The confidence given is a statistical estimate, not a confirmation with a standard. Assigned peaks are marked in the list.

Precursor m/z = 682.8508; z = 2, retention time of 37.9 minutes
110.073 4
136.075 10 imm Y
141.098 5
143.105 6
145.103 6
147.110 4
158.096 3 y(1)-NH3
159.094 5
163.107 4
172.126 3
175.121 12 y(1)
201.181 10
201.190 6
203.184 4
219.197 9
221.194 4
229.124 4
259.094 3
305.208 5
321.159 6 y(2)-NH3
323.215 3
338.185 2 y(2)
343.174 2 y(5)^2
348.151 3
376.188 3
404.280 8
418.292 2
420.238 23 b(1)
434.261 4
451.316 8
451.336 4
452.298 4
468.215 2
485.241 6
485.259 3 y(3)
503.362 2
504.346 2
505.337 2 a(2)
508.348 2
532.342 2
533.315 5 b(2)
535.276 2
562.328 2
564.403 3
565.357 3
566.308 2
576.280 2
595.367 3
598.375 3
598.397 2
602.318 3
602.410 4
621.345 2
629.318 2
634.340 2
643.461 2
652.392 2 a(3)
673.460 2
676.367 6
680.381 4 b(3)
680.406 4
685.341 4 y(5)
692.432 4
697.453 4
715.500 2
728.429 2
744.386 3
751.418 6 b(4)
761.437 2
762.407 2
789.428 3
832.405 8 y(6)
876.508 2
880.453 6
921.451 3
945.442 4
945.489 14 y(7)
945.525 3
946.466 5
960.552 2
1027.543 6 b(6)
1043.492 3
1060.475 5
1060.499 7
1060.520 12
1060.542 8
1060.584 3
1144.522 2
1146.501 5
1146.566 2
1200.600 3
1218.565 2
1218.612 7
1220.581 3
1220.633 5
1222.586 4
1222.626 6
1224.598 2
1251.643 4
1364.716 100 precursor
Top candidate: (itraq8)-DLFAEFYR - 99%
Formula: C58[13C]7H93N14[15N]O17 | Residues whose order the peaks leave open: none

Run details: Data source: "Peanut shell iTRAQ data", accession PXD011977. The sample analysed here came from Arachis hypogaea. Conditions of this sample: run type: fraction series; material: shell; extract: high-pH reversed-phase peptide fraction; itraq channels: mixed treatment conditions. Protein cleavage by trypsin. Spectra were acquired on TripleTOF 5600.